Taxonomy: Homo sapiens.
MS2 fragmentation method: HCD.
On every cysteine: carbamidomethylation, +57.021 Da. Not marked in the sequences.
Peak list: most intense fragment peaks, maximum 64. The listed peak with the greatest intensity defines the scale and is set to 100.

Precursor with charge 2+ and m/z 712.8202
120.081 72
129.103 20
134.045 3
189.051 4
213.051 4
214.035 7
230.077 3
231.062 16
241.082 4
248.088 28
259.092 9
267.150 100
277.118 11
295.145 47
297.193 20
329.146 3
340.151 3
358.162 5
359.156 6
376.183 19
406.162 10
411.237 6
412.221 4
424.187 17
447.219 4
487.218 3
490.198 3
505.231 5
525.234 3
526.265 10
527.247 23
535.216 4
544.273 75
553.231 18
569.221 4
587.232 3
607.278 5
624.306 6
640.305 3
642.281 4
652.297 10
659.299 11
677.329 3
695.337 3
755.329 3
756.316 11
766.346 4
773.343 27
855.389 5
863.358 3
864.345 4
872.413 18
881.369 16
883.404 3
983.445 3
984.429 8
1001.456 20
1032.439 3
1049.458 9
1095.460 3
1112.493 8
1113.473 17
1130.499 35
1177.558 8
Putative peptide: FFEEVNDPAKND
ID confidence: 0.99
Mods: none; Error: +0.2 ppm; Backbone bonds with an ion: 10 of 11; Species: Homo sapiens; Measured neutral mass: 1423.626 Da; Order not shown by the fragments: none
Labelled peaks: a2 at 267.150; y5 at 544.273; immonium F at 120.081; b2 at 295.145; y10 at 1130.499; y2 at 248.088; y7 at 773.343; y5-NH3 at 527.247; int. PAK at 297.193; y9 at 1001.456; y3 at 376.183; b4 at 553.231; y8 at 872.413; y10-NH3 at 1113.473; b3 at 424.187; b7 at 881.369; y2-NH3 at 231.062; y6 at 659.299; y7-NH3 at 756.316; int. FE at 277.118; b5 at 652.297; y5-H2O at 526.265; int. FEE at 406.162; int. EE at 259.092; b9 at 1049.458; y9-NH3 at 984.429; b10 at 1177.558; y10-H2O at 1112.493; int. PAKN at 411.237; y3-NH3 at 359.156; a5 at 624.306; int. FEEV at 505.231; int. EEV at 358.162; y8-NH3 at 855.389; y4 at 447.219; b7-NH3 at 864.345; int. DPAK at 412.221; b6 at 766.346; b4-H2O at 535.216; int. EE-H2O at 241.082; y2-H2O at 230.077; a4 at 525.234; int. EEV-H2O at 340.151; b7-H2O at 863.358; b9-NH3 at 1032.439; y7-H2O at 755.329; y1 at 134.045; y9-H2O at 983.445; int. VND at 329.146